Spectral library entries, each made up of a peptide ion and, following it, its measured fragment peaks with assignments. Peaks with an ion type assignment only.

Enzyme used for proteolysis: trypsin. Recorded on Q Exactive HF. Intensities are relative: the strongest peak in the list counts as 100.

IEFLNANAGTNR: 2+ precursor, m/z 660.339
120.081 73 F immonium
158.092 19 y1-NH3
175.119 100 y1
215.140 43 a2
243.134 66 b2
390.207 13 b3
447.230 18 y4
632.311 32 y6
703.351 25 y7
817.392 46 y8
930.473 18 b9
1077.533 25 y10
Match confidence: 0.99

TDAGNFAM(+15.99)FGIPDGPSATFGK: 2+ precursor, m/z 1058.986
120.081 12 F immonium
129.102 8 y1-H2O
147.113 4 y1
172.072 4 internal GN
186.123 3 y2-H2O
204.134 15 y2
217.081 10 b2
219.080 4 internal AM(+15.99)
243.110 9 internal AGN
262.118 4 internal NF
270.107 7 b3-H2O
288.119 5 b3
295.109 6 internal M(+15.99)F
351.204 17 y3
352.132 6 internal M(+15.99)FG
358.135 4 internal DAGN
366.147 5 internal FAM(+15.99)
390.175 8 internal AGNF
423.166 5 internal AM(+15.99)FG
442.157 12 b5-NH3
452.250 23 y4
454.190 4 internal PDGPS
459.186 5 b5
523.289 9 y5
525.230 8 internal PDGPSA
588.240 6 b6-H2O
589.224 8 b6-NH3
606.251 7 b6
659.276 4 b7-H2O
660.265 10 b7-NH3
677.291 5 b7
707.377 13 y7
746.374 6 y8-H2O
764.392 56 y8
879.417 8 y9
958.458 15 y10-H2O
976.472 100 y10
1089.547 5 y11
1146.581 10 y12
1293.629 6 y13
1376.678 4 y14-CH4SO
Match confidence: 0.99

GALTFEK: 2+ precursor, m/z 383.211
120.081 79 F immonium
129.067 22 b2
129.103 100 y1-H2O
130.087 42 y1-NH3
147.113 74 y1
258.145 84 y2-H2O
276.156 50 y2
423.226 42 y3
524.274 68 y4
637.355 27 y5
Match confidence: 0.99

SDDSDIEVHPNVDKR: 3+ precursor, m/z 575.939
158.092 10 y1-NH3
175.072 36 a2
175.119 67 y1
185.055 13 b2-H2O
203.066 47 b2
300.082 12 b3-H2O
303.213 100 y2
318.092 25 b3
366.177 10 internal EVH
426.197 10 internal PNVD
728.404 94 y6
865.463 28 y7
964.528 10 y8
Match confidence: 0.99